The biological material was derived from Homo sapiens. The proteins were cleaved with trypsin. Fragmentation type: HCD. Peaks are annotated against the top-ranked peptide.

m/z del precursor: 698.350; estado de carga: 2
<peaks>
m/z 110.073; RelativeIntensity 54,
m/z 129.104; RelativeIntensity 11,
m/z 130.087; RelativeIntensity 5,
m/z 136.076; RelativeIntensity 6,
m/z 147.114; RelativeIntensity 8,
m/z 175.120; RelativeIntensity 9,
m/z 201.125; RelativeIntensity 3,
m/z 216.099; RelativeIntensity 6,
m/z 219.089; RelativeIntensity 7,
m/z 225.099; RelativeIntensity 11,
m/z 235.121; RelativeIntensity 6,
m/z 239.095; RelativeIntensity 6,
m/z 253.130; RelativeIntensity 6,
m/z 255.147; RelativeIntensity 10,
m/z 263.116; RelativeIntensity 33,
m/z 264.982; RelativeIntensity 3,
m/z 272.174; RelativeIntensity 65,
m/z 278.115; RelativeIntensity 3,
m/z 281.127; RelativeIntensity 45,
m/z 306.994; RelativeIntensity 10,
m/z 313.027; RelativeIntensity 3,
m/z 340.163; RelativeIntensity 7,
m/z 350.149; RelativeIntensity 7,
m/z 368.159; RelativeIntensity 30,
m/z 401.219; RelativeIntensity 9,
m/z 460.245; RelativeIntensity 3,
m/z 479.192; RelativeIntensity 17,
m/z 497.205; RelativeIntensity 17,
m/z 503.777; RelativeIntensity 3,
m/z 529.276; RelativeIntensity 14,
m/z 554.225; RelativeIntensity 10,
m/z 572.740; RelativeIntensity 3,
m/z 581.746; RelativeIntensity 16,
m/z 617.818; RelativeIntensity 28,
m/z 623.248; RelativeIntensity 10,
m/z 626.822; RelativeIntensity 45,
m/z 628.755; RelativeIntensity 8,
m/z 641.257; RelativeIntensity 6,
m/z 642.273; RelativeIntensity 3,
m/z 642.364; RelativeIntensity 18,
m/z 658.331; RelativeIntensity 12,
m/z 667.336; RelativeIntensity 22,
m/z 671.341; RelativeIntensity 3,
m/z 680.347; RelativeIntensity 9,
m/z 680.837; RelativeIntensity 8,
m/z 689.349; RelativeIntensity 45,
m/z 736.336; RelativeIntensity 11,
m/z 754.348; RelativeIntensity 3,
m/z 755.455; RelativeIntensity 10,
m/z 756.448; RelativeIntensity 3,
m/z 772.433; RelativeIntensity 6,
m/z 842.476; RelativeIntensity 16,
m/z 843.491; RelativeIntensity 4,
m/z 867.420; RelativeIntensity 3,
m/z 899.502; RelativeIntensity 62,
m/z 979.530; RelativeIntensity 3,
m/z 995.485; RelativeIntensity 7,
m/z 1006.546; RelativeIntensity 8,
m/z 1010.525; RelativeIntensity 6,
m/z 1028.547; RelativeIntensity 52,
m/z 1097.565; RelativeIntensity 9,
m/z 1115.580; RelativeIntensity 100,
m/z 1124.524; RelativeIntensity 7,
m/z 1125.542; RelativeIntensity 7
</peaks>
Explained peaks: 1115.580 y10; 272.174 y2; 899.502 y8; 110.073 imm. H; 1028.547 y9; 281.127 b2; 626.822 y11 2+; 689.349 precursor-H2O 2+; 263.116 b2-H2O; 368.159 b3; 617.818 y11-H2O 2+; 642.364 y5; 479.192 b4-H2O; 497.205 b4; 842.476 y7; 529.276 y4; 225.099 HS internal; 736.336 b7-H2O; 255.147 y2-NH3; 554.225 b5; 623.248 b6-H2O; 755.455 y6; 175.120 y1; 401.219 y3; 1097.565 y10-H2O; 350.149 b3-H2O; 1124.524 b10; 340.163 a3; 995.485 b9; 1010.525 y9-H2O; 253.130 a2; 641.257 b6; 754.348 b7; 201.125 SL internal; 867.420 b8
Interpretation: (ac)-THSEGSLLQEPR (99%)
PTMs: acetylation on the N-terminus; Molecular formula: C58H94N18O22; Calculated monoisotopic mass: 1394.6790 Da; Backbone bonds with an ion: 11 of 11; Species: Homo sapiens